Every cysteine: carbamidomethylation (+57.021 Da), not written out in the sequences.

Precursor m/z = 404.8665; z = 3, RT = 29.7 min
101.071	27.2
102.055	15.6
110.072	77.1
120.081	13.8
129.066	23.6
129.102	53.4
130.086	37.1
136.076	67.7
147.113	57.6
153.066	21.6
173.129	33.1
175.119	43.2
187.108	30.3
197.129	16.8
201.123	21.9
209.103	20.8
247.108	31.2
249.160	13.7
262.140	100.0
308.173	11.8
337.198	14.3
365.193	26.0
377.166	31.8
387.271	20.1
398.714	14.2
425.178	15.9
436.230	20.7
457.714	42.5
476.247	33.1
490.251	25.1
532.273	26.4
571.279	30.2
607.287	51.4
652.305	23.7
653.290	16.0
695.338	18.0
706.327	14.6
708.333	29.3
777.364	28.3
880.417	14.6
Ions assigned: 262.140 is y2; 110.072 is immonium H; 147.113 is y1; 129.102 is y1-H2O; 457.714 is y8++; 130.086 is y1-NH3; 377.166 is y3; 571.279 is y11++; 777.364 is y7; 101.071 is a2; 365.193 is int(GGIH); 490.251 is y4; 129.066 is b2; 209.103 is int(HA); 436.230 is b5; 425.178 is int(HATD); 706.327 is y6; 308.173 is int(GIH)
Possible peptides:
- AGGIHATDLN(+0.98)DK	99%
Chemical formula: C50H81N15O20 | Precursor mass error: -0.5 ppm | Share of listed intensity explained: 53% | Bonds covered: 9 of 11 | Protein's organism: Homo sapiens | Neutral mass: 1211.578 Da

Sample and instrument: This sample is of Homo sapiens origin. Recorded for this sample: material: saliva; clinical group: healthy; fraction: 7. Fragmented by HCD.